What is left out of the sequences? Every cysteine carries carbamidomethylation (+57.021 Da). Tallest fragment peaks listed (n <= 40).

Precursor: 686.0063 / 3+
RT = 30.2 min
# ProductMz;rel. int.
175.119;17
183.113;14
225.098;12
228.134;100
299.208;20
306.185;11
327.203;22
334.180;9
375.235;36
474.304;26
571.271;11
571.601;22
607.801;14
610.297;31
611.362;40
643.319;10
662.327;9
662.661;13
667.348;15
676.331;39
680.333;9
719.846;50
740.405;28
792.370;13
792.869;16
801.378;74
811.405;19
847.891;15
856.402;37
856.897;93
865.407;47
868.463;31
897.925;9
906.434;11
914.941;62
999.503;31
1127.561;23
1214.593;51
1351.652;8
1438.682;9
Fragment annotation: 175.119 [y1 +R] | 375.235 [y3 +SL] | 474.304 [y4 +V] | 611.362 [y5 +H] | 306.185 [y5 2+] | 740.405 [y6 +E] | 868.463 [y7 +Q] | 999.503 [y8 +M] | 1127.561 [y9 +Q] | 1214.593 [y10 +S] | 607.801 [y10 2+] | 1351.652 [y11 +H] | 676.331 [y11 2+] | 1438.682 [y12 +S] | 719.846 [y12 2+] | 801.378 [y13 2+ +Y] | 865.407 [y14 2+ +Q] | 914.941 [y15 2+ +V] | 610.297 [y15 3+] | 643.319 [y16 3+ +V] | 662.327 [y17 3+ +G] | 228.134 [b3 +AGV] | 327.203 [b4 +V] | 792.370 [y13-H2O 2+] | 792.869 [y13-NH3 2+] | 856.402 [y14-H2O 2+] | 856.897 [y14-NH3 2+] | 906.434 [y15-NH3 2+] | 299.208 [a4] | 680.333 [precursor-NH3 3+] | 225.098 [SH internal] | 662.661 [y17 3+ isotope]
Candidate peptides:
1. AGVVQYSHSQMQEHVSLR [confident, 99%]
PTMs: none
Molecular formula: C87H138N28O28S
Calculated mass: 2054.9956 Da
Share of listed intensity explained: 90%
Bond coverage: 16 of 17
Protein: Collagen alpha-1(VI) chain (COL6A1, P12109)
Taxon: Homo sapiens
Precursor neutral mass: 2054.997 Da
Order taken from the database: S16-L17

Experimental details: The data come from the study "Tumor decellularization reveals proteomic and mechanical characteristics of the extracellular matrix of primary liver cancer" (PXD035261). Organism(s): Homo sapiens. Enzyme: trypsin. Fragment spectra were generated by HCD and measured on Orbitrap Fusion Lumos.